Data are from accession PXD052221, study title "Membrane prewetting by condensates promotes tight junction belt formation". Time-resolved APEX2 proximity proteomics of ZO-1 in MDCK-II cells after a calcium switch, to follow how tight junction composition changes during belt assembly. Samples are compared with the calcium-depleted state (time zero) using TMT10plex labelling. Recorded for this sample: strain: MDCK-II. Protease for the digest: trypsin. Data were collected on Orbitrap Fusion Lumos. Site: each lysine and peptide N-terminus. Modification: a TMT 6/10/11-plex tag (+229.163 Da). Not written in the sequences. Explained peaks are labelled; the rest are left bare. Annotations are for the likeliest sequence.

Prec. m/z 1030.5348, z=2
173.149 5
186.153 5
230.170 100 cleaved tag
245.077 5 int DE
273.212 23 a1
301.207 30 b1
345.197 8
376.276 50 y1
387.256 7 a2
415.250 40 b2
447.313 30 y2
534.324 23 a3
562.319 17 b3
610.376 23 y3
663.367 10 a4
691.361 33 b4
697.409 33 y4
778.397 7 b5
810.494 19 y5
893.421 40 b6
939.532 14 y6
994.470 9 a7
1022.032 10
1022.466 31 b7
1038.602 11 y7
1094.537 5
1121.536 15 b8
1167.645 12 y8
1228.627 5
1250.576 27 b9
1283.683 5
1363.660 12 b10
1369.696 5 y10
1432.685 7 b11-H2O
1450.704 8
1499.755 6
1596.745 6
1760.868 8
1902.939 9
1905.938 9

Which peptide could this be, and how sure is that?
ANFESDEVELSYAK
Certainty: 0.99

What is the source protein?
Heterogeneous nuclear ribonucleoprotein U (HNRNPU, A0A8C0Q5X6), residues 391 to 404.